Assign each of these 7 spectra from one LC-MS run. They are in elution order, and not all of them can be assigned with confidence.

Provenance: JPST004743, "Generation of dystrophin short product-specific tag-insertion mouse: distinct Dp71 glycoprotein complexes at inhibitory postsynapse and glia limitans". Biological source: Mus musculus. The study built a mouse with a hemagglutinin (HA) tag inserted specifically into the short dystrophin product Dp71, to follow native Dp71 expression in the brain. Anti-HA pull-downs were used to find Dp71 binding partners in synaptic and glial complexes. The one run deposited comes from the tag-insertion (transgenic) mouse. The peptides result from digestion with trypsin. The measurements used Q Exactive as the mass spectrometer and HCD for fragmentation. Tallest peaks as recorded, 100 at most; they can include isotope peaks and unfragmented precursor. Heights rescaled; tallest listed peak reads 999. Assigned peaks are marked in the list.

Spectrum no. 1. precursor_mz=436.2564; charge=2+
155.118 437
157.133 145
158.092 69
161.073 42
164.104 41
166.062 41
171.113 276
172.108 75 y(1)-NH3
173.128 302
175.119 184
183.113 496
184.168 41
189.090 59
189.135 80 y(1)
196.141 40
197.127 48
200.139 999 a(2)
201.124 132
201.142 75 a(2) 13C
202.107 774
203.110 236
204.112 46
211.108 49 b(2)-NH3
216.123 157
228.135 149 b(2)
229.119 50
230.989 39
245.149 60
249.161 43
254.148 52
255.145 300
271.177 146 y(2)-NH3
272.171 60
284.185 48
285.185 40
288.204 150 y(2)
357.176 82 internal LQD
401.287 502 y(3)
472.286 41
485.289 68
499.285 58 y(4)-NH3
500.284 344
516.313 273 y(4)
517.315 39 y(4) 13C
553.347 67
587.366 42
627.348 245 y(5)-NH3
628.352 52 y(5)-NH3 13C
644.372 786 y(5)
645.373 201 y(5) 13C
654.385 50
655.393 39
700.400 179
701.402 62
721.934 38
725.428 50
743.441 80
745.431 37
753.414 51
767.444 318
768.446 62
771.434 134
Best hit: NLQDLVR[Methyl]
Assignment confidence: fairly confident, 85%
Runners-up: something unlisted, doubtful, 15%
Mods: methylation on R7

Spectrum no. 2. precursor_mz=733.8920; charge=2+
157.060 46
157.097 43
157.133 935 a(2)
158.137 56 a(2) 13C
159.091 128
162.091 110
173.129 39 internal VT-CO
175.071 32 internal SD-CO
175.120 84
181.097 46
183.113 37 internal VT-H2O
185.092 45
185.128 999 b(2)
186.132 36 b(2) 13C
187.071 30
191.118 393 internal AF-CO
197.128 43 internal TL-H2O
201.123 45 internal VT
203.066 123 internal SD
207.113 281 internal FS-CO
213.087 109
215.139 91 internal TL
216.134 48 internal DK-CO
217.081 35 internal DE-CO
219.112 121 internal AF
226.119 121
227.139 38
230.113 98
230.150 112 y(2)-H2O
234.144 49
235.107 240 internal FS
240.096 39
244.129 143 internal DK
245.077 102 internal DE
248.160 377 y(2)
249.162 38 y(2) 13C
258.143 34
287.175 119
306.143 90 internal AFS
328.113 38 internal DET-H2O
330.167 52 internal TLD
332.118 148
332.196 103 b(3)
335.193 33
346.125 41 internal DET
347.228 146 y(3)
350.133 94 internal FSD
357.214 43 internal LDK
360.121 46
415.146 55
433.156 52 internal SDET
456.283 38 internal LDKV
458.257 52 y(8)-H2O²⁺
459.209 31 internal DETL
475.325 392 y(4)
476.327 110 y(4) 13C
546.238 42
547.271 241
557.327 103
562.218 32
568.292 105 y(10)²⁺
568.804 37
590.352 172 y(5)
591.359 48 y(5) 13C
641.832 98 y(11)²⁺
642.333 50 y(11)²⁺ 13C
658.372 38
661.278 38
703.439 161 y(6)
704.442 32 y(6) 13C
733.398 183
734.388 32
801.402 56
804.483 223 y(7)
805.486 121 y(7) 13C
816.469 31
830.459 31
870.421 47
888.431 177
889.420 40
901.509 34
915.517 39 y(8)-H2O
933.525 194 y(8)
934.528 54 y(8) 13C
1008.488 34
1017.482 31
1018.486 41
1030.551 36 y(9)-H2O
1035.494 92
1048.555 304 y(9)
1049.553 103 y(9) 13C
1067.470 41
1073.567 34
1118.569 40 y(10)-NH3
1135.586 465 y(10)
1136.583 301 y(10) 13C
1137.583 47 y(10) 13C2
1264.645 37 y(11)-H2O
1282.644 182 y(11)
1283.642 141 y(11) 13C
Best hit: LAFSDETLDKVTK
Assignment confidence: confident, 99%
Mods: none | Peptide ends: one end was not made by the enzyme

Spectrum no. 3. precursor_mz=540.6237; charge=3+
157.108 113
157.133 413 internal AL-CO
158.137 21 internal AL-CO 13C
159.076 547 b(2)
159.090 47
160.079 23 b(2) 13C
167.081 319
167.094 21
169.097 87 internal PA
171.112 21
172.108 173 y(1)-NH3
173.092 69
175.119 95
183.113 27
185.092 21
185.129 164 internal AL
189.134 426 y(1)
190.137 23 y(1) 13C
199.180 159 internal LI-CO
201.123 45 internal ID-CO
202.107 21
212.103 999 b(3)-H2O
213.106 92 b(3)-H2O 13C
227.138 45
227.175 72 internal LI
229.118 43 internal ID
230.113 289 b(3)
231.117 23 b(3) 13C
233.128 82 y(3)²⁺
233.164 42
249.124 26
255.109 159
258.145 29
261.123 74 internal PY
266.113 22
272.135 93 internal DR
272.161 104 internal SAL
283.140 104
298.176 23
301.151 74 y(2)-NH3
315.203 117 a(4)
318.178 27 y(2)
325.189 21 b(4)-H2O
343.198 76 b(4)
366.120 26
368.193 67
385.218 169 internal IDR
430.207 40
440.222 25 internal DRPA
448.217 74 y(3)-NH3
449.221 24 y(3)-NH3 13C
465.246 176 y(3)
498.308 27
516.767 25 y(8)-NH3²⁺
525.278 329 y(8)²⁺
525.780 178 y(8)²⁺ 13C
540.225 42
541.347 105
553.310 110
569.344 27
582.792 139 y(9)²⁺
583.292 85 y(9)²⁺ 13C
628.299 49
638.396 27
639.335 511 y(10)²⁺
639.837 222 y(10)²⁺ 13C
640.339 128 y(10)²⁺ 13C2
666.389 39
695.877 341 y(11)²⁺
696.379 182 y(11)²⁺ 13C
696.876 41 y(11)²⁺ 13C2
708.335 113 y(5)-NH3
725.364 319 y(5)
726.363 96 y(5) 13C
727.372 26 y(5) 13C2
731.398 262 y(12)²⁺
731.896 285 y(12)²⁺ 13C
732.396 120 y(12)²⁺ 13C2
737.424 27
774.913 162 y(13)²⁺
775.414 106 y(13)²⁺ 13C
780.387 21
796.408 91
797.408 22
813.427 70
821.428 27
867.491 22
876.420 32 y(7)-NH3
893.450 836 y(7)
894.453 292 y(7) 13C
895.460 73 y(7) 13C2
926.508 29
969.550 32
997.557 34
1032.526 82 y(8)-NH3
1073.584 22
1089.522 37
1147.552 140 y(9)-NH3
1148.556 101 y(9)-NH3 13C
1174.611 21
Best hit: ASALIDRPAPYFER[Methyl]
Assignment confidence: tentative, 45%
Runners-up: ASALIDRPAPYFE[Methyl]R, tentative, 45%
Positional isomers that this scan does not fully resolve.

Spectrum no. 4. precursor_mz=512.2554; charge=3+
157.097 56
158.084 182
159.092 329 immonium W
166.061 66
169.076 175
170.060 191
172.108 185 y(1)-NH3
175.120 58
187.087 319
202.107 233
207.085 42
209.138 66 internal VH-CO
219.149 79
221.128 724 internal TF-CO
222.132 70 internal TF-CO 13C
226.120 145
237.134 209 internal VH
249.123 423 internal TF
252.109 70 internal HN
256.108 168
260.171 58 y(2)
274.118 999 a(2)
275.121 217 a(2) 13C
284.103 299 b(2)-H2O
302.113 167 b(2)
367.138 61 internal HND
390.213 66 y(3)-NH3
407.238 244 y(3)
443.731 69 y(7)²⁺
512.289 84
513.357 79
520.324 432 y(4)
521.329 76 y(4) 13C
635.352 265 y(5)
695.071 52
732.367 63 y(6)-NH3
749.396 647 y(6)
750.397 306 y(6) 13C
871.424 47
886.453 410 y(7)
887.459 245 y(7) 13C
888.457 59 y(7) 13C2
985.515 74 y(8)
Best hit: DWTFVHNDIFAR[Methyl]
Assignment confidence: fairly confident, 85%
Runners-up: something unlisted, doubtful, 15%
Mods: methylation on R12

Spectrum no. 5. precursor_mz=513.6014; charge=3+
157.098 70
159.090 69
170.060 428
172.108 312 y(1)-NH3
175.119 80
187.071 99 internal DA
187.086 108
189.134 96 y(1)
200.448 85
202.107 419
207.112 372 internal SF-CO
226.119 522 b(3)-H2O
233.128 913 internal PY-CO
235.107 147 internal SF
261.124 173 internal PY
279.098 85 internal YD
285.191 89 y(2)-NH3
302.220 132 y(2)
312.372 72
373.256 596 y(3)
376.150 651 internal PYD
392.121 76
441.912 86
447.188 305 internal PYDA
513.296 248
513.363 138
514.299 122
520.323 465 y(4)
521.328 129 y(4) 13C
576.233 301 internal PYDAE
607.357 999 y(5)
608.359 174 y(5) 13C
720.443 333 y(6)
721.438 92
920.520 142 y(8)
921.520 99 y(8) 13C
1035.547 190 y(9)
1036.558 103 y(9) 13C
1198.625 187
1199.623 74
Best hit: GSVPYDAELSFALR[Methyl]
Assignment confidence: fairly confident, 90%
Mods: methylation on R14

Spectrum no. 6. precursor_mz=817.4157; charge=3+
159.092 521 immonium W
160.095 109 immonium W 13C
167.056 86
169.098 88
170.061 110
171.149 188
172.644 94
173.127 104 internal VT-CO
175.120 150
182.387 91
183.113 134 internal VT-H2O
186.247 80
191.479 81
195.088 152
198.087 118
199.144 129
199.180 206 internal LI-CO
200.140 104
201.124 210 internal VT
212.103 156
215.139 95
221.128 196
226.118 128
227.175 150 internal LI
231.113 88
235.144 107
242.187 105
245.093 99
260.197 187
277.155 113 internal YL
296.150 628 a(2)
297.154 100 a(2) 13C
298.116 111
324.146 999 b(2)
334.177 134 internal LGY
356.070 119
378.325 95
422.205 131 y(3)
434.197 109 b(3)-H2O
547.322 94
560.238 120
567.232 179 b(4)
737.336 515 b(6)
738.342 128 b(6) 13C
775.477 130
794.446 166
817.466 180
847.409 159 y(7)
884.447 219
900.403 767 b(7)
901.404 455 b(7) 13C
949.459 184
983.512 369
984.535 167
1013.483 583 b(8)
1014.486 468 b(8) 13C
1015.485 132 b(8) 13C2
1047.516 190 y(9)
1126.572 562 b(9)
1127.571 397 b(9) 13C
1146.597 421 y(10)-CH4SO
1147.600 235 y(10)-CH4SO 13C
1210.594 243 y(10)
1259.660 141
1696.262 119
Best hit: HWQDLGYLIIYVTGRPDM[Oxidation]QK via the M+1 peak
Assignment confidence: confident, 99%
Mods: oxidation on M18

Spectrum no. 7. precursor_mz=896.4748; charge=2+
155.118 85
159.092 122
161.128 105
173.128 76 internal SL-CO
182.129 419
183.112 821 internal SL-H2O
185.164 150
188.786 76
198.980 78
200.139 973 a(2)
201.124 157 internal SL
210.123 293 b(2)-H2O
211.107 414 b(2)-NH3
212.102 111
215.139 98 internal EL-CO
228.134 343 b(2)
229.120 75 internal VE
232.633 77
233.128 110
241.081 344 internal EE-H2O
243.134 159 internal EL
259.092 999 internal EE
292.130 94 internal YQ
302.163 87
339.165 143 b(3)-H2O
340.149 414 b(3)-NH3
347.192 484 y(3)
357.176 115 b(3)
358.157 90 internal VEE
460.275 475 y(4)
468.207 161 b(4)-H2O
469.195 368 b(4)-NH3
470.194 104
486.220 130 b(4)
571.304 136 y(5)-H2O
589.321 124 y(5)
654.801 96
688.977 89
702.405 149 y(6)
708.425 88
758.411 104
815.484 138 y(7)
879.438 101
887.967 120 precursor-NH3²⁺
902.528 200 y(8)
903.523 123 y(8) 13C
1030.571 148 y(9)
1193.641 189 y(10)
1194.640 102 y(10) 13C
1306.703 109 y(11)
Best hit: QVEELYQSLLELGE[Methyl]K
Assignment confidence: tentative, 60%
Runners-up: QVEELYQSLLELGEK[Methyl], doubtful, 30%
Positional isomers that this scan does not fully resolve.